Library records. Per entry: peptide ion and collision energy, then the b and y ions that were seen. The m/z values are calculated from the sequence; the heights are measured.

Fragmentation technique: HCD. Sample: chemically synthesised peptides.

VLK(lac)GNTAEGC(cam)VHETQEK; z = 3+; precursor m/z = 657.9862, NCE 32
147.113, 33 y1
213.160, 84 b2
276.155, 30 y2
343.198, 2 b6²⁺
386.185, 26 y6²⁺
404.214, 7 y3
413.276, 80 b3
435.719, 7 y7²⁺
470.297, 5 b4
505.262, 57 y4
544.245, 4 y9²⁺
551.763, 8 b10²⁺
634.304, 31 y5
685.388, 2 b6
756.425, 2 b7
771.363, 100 y6
780.341, 29 y14²⁺
784.872, 2 b14²⁺
870.432, 27 y7
880.399, 5 y15²⁺
1030.462, 4 y8
1087.484, 17 y9
1559.675, 4 y14

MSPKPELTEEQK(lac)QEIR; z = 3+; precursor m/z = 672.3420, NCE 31
144.605, 1 y2²⁺
175.119, 100 y1
219.080, 36 b2
273.156, 9 y4²⁺
288.203, 35 y2
316.133, 6 b3
335.665, 1 b6²⁺
417.246, 35 y3
437.243, 1 y6²⁺
442.731, 3 b8²⁺
444.228, 7 b4
507.252, 1 b9²⁺
545.304, 72 y4
566.286, 3 y8²⁺
571.774, 4 b10²⁺
670.323, 15 b6
735.861, 9 b12²⁺
745.420, 53 y5
783.407, 10 b7
786.399, 14 y12²⁺
799.890, 2 b13²⁺
850.447, 11 y13²⁺
864.411, 5 b14²⁺
873.479, 41 y6
884.455, 16 b8
898.973, 14 y14²⁺
920.953, 1 b15²⁺
942.489, 2 y15²⁺
1002.521, 39 y7
1013.497, 20 b9
1131.564, 15 y8
1142.540, 10 b10
1232.612, 4 y9
1270.598, 6 b11
1470.714, 5 b12
1571.791, 9 y12

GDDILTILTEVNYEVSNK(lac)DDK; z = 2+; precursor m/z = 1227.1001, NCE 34
262.140, 26 y2
288.083, 89 b3
401.167, 89 b4
514.251, 32 b5
577.283, 51 y4
691.326, 41 y5
778.358, 100 y6
877.426, 85 y7
1006.469, 48 y8
1725.818, 54 y14

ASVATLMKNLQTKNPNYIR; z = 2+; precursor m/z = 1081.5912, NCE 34
175.119, 53 y1
258.145, 8 b3
288.203, 17 y2
329.182, 11 b4
451.266, 11 y3
565.309, 5 y4
662.362, 100 y5
776.405, 17 y6

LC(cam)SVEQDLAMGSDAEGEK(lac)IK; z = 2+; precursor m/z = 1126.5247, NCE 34
147.113, 34 y1
460.313, 49 y3
589.356, 18 y4
646.377, 69 y5
846.457, 40 y7
961.484, 31 y8
1048.516, 29 y9
1105.537, 100 y10
1147.512, 22 b10
1236.578, 85 y11
1307.615, 83 y12
1420.699, 21 y13
1535.726, 41 y14

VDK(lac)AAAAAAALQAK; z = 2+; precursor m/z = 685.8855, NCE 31
147.113, 94 y1
215.103, 13 b2
218.150, 42 y2
346.208, 15 y3
350.187, 2 b7²⁺
372.224, 13 y8²⁺
415.219, 100 b3
421.224, 2 b9²⁺
459.293, 41 y4
486.256, 12 b4
530.330, 20 y5
557.293, 20 b5
578.838, 4 y12²⁺
601.367, 44 y6
672.404, 28 y7
743.441, 74 y8
770.404, 13 b8
814.478, 64 y9
885.515, 97 y10
956.552, 55 y11
1025.563, 1 b11
1156.668, 8 y12

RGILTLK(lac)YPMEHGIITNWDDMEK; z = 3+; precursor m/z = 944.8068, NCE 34
147.113, 100 y1
276.155, 51 y2
407.196, 90 y3
522.223, 98 y4
637.250, 50 y5
729.838, 62 y12²⁺
794.359, 24 y13²⁺
823.329, 33 y6
937.372, 22 y7
1038.420, 82 y8
1458.668, 52 y12
1587.711, 13 y13
1815.804, 17 y15

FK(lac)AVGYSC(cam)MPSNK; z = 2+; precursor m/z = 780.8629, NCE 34
147.113, 22 y1
261.156, 16 y2
348.188, 67 y3
348.192, 67 b2
419.229, 58 b3
445.241, 100 y4
518.297, 4 b4
576.281, 13 y5
1043.428, 6 y9

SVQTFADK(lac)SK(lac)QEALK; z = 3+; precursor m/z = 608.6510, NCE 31
147.113, 90 y1
187.108, 75 b2
260.197, 46 y2
294.671, 2 y5²⁺
315.166, 27 b3
331.234, 41 y3
394.729, 9 y6²⁺
416.214, 22 b4
438.245, 11 y7²⁺
460.277, 37 y4
475.235, 2 b8²⁺
538.303, 12 y8²⁺
588.335, 56 y5
595.817, 8 y9²⁺
631.335, 6 y10²⁺
634.320, 4 b6
704.870, 2 y11²⁺
747.360, 5 b12²⁺
749.346, 9 b7
755.393, 2 y12²⁺
788.451, 50 y6
819.423, 1 y13²⁺
839.420, 1 b14²⁺
875.483, 100 y7
949.463, 3 b8
1036.495, 2 b9
1075.599, 13 y8
1190.626, 26 y9
1261.663, 14 y10
1408.732, 6 y11
1509.780, 1 y12

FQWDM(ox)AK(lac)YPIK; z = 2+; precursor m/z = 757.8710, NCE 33
147.113, 51 y1
260.197, 19 y2
276.134, 93 b2
357.250, 100 y3
462.214, 8 b3
520.313, 63 y4
720.429, 16 y5
791.466, 25 y6
938.502, 17 y7
1053.529, 29 y8
1239.608, 40 y9